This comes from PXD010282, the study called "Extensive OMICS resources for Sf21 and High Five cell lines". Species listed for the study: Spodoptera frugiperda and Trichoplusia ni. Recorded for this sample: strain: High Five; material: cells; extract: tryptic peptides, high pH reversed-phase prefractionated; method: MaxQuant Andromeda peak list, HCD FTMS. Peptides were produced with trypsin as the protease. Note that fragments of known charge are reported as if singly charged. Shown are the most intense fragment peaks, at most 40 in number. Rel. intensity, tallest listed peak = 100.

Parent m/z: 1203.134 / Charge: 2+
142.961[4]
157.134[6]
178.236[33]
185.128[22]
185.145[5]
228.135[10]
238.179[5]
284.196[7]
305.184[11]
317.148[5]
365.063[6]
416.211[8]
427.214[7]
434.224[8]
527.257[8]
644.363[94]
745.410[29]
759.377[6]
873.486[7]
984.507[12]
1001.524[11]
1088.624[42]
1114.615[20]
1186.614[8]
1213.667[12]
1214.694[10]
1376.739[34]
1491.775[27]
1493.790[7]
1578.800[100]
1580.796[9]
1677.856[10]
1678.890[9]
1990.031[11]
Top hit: AIVQSGTAVSN[Deamidated]YVIQQTPIESAK (confidence 99%)
Calculated mass: 2404.2486 Da
Explained intensity: 71%
Cleavages seen: 13 of 22
Neutral mass: 2404.253 Da
Residues whose order the peaks leave open: A1-I2, Q4-A8, P18-I19, S21-K23
Fragment ions: a2 at 157.134, b2 at 185.128, internal VQ at 228.135, b3 at 284.196, y3 at 305.184, internal SGTA at 317.148, y4-H2O at 416.211, y4 at 434.224, y6 at 644.363, y7 at 745.410, y9-NH3 at 984.507, y9 at 1001.524, y10 at 1114.615, y11 at 1213.667, y12 at 1376.739, y13 at 1491.775, y14 at 1578.800, y15 at 1677.856